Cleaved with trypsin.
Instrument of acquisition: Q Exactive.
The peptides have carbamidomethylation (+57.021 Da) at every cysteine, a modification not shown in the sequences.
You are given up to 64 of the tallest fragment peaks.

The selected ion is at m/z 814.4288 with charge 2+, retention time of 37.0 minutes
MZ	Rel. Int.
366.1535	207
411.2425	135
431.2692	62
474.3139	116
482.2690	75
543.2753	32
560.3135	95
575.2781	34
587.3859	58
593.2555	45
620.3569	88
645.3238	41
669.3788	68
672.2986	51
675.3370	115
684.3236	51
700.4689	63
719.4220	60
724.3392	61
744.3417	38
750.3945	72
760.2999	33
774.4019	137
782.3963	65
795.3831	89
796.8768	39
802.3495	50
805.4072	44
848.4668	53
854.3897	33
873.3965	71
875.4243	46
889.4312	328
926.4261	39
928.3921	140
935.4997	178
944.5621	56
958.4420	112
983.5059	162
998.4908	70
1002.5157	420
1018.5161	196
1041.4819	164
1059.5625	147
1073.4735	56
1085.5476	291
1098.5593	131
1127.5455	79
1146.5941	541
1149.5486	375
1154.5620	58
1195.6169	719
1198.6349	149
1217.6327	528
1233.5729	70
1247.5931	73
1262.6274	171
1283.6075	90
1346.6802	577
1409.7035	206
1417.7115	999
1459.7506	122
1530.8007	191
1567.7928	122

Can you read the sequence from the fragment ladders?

Precursor neutral mass is 1626.843 Da (m/z 814.4288, charge state 2+).

The y ladder begins at 19.018 (water plus a proton) and is read from the C-terminus:
y(n) 587.3859: +568.3681 = an unassigned stretch
y(n) 700.4689: +113.0830 = L/I
y(n) 1059.5625: +359.0936 = an unassigned stretch
y(n) 1146.5941: +87.0316 = S
y(n) 1217.6327: +71.0386 = A
y(n) 1346.6802: +129.0475 = E
y(n) 1417.7115: +71.0313 = A
y(n) 1530.8007: +113.0892 = L/I
From the final y ion to the whole peptide (MH+): 97.05 = P

We read the b series from the N-terminus, starting from a proton (1.007):
b(n) 482.2690: +481.2617 = an unassigned stretch
b(n) 684.3236: +202.0546 = a gap consistent with D + S
b(n) 928.3921: +244.0685 = a gap consistent with D + E, or M(+15.99) + P
b(n) 1041.4819: +113.0898 = L/I
b(n) 1154.5620: +113.0801 = L/I
b(n) 1283.6075: +129.0455 = E
End of the b ladder to MH+ - H2O: 326.23 = an unassigned stretch

The complement of y 1059.5625 lies 115.03 from b 684.3236: D

That gives PLAEASD[244.0685 Da]LLE[326.23 Da]; these steps do not settle the rest. Each L may be isoleucine.

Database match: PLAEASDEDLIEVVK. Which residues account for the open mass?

The gap of 244.0685 is ED, calculated 244.070.
The gap of 326.23 is VVK, calculated 326.232.
The peptide's calculated mass is 1626.835 Da.

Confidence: 0.99
Peaks accounted for: 482.27 b5 | 587.39 y5 | 684.32 b7 | 700.47 y6 | 928.39 b9 | 1041.48 b10 | 1059.56 y9 | 1146.59 y10 | 1154.56 b11 | 1217.63 y11 | 1283.61 b12 | 1346.68 y12 | 1417.71 y13 | 1530.80 y14